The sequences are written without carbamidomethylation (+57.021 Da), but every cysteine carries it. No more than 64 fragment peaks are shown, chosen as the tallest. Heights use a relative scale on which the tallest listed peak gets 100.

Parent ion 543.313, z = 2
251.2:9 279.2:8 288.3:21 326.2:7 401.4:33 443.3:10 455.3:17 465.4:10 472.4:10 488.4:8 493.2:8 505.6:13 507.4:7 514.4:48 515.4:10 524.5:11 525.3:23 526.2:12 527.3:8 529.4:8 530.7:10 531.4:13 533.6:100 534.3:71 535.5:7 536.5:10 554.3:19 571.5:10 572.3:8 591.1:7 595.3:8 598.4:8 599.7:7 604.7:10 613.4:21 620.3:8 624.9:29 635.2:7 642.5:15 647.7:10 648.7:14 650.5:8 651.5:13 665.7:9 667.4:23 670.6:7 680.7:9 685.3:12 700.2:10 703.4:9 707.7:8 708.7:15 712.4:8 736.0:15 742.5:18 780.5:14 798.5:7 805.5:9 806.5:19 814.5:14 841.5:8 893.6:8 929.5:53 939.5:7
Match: EDVEVLLIR
Match confidence: near certain, 99%
Backbone bonds with an ion: 6 of 8; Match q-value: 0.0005; Order not fixed by the main ion series: E1-D2, I8-R9
Interpreted peaks:
y2	288.3
y3	401.4
y4	514.4
y5	613.4
y6	742.5
y7	841.5
b5	572.3
b6	685.3
b7	798.5
y8-NH3	939.5
b3-H2O	326.2
b4-H2O	455.3
b5-H2O	554.3
b6-H2O	667.4
b7-H2O	780.5
b8-H2O	893.6
precursor-H2O++	534.3
y4 13C	515.4

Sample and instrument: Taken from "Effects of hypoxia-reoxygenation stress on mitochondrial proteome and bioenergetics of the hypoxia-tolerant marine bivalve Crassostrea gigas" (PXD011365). Source species: Magallana gigas. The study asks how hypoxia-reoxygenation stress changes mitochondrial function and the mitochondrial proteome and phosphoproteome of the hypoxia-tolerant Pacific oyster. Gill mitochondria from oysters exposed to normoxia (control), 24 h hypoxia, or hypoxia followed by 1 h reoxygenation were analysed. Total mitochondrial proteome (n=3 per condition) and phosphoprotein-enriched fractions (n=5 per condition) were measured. Conditions of this sample: material: gill mitochondria; extract: phosphoprotein-enriched mitochondrial proteins. Digest: trypsin. Dissociation method: CID. Fragment tolerance: 0.5 m/z.